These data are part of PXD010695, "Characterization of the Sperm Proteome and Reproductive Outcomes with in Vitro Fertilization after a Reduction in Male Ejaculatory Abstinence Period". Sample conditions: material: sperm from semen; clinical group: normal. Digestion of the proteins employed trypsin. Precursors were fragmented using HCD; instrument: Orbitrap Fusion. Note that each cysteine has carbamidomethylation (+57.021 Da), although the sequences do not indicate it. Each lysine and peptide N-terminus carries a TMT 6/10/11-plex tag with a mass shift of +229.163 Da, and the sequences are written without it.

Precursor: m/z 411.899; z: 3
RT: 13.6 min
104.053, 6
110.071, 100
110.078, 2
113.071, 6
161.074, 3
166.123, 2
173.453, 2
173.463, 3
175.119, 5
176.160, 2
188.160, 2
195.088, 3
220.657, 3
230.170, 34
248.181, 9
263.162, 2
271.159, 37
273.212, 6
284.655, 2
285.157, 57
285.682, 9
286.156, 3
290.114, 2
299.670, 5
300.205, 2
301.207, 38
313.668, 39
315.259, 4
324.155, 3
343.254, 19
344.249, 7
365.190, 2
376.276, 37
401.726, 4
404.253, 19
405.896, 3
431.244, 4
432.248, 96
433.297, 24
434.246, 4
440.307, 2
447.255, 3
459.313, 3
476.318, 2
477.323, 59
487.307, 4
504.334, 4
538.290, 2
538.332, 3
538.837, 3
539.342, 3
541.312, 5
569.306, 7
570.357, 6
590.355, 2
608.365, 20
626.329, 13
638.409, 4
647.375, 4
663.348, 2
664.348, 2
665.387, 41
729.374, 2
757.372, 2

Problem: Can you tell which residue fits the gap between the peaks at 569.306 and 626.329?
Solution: A gap of 57.023 fits glycine (G), residue mass 57.021.

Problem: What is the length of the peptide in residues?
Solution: Residue count: 7.

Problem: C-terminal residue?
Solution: The residue is lysine (K).

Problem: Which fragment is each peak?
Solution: immonium H (110.071), b2 (432.248), y2 (477.323), b3^2 (285.157), y4 (665.387), b4^2 (313.668), b1 (301.207), y1 (376.276), whole tag (230.170), y3 (608.365), a2 (404.253), b4 (626.329), b3 (569.306), immonium M (104.053), a1 (273.212), a3 (541.312), y5^2 (401.726), y4-H2O (647.375), precursor-H2O^3 (405.896), y2-H2O (459.313), int(HG) (195.088), y3-H2O (590.355), b5 (757.372), a5 (729.374)

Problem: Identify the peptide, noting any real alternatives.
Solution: AMHGMTK
ID confidence: very high, 99%

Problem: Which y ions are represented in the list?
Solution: y1, y2, y3, y4 and y5.

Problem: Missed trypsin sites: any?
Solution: None were missed.

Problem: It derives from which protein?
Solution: Probable bifunctional dTTP/UTP pyrophosphatase/methyltransferase protein (ASMTL, O95671), residues 431 to 437.

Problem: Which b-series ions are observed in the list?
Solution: b1, b2, b3, b4 and b5.